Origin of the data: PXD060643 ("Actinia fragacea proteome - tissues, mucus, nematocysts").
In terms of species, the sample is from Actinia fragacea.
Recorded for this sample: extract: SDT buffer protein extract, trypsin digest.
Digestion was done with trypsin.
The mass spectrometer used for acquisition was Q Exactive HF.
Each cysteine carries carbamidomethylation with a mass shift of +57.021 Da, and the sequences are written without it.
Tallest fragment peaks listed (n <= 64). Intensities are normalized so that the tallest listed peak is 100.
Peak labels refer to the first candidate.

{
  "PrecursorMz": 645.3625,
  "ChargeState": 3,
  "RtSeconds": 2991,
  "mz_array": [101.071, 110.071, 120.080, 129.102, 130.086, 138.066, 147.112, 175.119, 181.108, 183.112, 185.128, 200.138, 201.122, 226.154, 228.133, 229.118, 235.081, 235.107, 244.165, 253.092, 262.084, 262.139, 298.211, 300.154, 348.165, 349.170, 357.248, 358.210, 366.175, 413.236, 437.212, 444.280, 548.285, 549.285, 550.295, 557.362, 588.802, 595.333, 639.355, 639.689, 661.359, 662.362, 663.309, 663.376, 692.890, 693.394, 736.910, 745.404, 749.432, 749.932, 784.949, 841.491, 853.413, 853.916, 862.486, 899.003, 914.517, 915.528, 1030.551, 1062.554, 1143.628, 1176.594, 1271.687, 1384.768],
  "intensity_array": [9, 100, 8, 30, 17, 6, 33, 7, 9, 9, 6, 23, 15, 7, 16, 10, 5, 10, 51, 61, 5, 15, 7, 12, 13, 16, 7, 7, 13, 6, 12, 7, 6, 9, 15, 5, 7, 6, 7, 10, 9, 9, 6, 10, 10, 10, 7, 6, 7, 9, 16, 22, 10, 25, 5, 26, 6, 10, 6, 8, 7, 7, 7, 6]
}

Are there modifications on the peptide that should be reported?
Nope.

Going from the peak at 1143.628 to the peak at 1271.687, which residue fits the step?
Delta = 128.059; match: glutamine (Q) (residue mass 128.059).

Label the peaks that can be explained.
110.071 is imm(H) | 253.092 is b2 | 147.112 is y1 | 129.102 is y1-H2O | 899.003 is y16^2 | 841.491 is y15^2 | 130.086 is y1-NH3 | 349.170 is y3 | 784.949 is y14^2 | 550.295 is b5 | 262.139 is y2 | 201.122 is internal-SL | 348.165 is b3-H2O | 366.175 is b3 | 300.154 is internal-DLA | 437.212 is b4 | 639.689 is precursor-NH3^3 | 693.394 is b12^2 | 663.376 is b6 | 229.118 is internal-DL | 692.890 is y12^2 | 183.112 is internal-SL-H2O | 101.071 is imm(Q) | 549.285 is y5 | 749.932 is y13^2+i | 639.355 is precursor-H2O^3 | 1271.687 is y11 | 736.910 is b13^2 | 749.432 is y13^2 | 1143.628 is y10 | 298.211 is internal-LAL | 745.404 is y7 | 595.333 is b10^2 | 185.128 is internal-LA | 1030.551 is y9 | 413.236 is internal-DLAL | 1384.768 is y12 | 235.081 is b2-H2O

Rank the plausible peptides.
HDLALLQLERPVSLSDK
Assignment confidence: high, 99%